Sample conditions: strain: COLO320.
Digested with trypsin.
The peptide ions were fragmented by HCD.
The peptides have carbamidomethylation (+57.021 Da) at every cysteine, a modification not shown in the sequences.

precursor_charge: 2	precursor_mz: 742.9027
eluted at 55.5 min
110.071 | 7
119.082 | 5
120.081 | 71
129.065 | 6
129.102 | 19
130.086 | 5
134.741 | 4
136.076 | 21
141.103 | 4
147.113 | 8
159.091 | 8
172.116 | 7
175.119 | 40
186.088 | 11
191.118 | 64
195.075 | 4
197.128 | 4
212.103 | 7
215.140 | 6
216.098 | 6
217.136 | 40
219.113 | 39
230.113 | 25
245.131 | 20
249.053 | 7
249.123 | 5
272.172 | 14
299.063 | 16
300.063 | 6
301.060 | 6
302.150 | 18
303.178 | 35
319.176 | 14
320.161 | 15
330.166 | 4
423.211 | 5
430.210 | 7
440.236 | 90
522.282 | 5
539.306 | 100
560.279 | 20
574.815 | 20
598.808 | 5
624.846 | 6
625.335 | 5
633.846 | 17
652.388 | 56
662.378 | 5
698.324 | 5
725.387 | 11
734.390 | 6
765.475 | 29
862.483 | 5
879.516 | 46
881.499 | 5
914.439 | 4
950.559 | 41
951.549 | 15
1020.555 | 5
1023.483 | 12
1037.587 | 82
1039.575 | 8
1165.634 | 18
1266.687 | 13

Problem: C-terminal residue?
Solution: Arginine, written R.

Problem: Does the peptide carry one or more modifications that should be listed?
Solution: Modifications to report: none.

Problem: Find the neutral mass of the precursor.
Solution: The neutral mass is 1483.791 Da, from (m/z − 1.00728) × 2.

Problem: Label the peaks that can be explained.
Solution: 175.119 = y1, 303.178 = y2, 440.236 = y3, 539.306 = y4, 652.388 = y5, 765.475 = y6, 879.516 = y7, 950.559 = y8, 1037.587 = y9, 1165.634 = y10, 1266.687 = y11, 633.846 = y11^2, 219.113 = b2, 320.161 = b3, 423.211 = y3-NH3, 522.282 = y4-NH3, 862.483 = y7-NH3, 1020.555 = y9-NH3, 574.815 = y10-NH3^2, 624.846 = y11-H2O^2, 625.335 = y11-NH3^2, 302.150 = b3-H2O, 430.210 = b4-H2O, 191.118 = a2, 734.390 = prec-NH3^2, 186.088 = int(AN), 212.103 = int(TQ-H2O), 216.098 = int(QS), 230.113 = int(TQ), 249.123 = int(FT), 110.071 = imm H, 120.081 = imm F

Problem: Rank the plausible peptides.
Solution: AFTQSANLIVHQR (confident, 99%)

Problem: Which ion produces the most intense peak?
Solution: Ion y4 is the peak at m/z 539.306: the last 4 residues (VHQR), charge 1+.